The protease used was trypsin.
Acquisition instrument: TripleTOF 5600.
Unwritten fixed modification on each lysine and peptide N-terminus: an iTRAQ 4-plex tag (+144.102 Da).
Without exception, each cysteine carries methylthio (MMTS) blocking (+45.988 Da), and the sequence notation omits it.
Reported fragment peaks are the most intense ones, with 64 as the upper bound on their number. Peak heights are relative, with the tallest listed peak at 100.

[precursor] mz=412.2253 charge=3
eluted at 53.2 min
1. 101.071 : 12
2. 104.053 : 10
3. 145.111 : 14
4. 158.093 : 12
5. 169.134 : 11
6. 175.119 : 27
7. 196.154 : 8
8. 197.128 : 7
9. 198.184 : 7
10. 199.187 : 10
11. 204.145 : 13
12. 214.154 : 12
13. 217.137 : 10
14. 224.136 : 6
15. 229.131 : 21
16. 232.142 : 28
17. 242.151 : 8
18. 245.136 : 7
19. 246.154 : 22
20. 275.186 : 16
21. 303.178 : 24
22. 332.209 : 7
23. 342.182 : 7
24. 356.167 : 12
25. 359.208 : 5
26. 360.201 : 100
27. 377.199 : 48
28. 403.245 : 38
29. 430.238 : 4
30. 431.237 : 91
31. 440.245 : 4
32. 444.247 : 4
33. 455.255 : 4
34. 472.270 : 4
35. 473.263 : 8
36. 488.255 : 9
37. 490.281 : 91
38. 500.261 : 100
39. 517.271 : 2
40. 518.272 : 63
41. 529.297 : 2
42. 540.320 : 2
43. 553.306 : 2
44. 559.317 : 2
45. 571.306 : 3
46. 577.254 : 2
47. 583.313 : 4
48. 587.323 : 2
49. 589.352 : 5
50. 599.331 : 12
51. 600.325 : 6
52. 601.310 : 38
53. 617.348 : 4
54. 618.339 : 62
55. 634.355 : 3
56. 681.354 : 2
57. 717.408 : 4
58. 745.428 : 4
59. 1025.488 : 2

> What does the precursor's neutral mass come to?
1233.654 Da, i.e. (m/z − 1.00728) × 3.

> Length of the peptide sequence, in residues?
11 residues.

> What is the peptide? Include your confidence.
* SAGASVQLMAR (99%)

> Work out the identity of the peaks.
  175.119 y1 +R
  246.154 y2 +A
  377.199 y3 +M
  490.281 y4 +L
  618.339 y5 +Q
  717.408 y6 +V
  359.208 y6(2+)
  232.142 b1 +S
  303.178 b2 +A
  360.201 b3 +G
  431.237 b4 +A
  518.272 b5 +S
  158.093 y1-NH3
  229.131 y2-NH3
  472.270 y4-H2O
  601.310 y5-NH3
  500.261 b5-H2O
  599.331 b6-H2O
  204.145 a1
  275.186 a2
  332.209 a3
  403.245 a4
  214.154 int(QL-CO)
  242.151 int(QL)
  101.071 Q immonium
  104.053 M immonium
  145.111 intact tag

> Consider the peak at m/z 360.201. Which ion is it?
The m/z 360.201 peak is b3, meaning the first 3 residues (SAG), charge 1+.